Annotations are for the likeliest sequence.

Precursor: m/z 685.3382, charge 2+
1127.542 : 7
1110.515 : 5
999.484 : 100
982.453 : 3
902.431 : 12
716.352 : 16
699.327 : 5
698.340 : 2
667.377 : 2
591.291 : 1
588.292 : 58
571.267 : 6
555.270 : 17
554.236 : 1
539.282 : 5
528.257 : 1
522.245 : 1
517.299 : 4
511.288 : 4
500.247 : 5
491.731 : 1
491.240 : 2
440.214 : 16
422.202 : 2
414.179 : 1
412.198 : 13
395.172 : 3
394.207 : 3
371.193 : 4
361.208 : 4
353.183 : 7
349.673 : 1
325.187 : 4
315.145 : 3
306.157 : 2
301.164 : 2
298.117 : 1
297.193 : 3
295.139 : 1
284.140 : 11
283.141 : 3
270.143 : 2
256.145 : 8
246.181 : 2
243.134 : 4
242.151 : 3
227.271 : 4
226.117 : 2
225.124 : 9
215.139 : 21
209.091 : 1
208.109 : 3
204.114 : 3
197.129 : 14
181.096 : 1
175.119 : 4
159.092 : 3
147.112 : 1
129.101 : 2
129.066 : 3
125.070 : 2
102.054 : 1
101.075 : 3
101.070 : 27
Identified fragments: 101.070 is immonium Q, 102.054 is a1, 159.092 is immonium W, 175.119 is y1, 215.139 is a2, 225.124 is b2-H2O, 226.117 is internal QP, 242.151 is internal IQ, 243.134 is b2, 256.145 is internal PW-CO, 283.141 is internal QPG, 284.140 is internal PW, 306.157 is y2, 315.145 is internal WQ, 353.183 is b3-H2O, 371.193 is b3, 412.198 is internal QPW, 414.179 is internal PGQM, 491.240 is y4, 491.731 is y8-NH3^2+, 500.247 is y8^2+, 571.267 is y5-NH3, 588.292 is y5, 699.327 is y6-NH3, 716.352 is y6, 902.431 is y7, 982.453 is y8-NH3, 999.484 is y8, 1110.515 is y9-NH3, 1127.542 is y9
Candidate sequences:
  EIQPWQPGQMR: 0.99
Modifications: none; Elemental formula: C60H92N18O17S; Intensity explained: 74%; Bond coverage: 8 of 10; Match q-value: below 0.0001

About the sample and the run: Proteins were proteolysed with trypsin. The spectra were recorded with HCD fragmentation.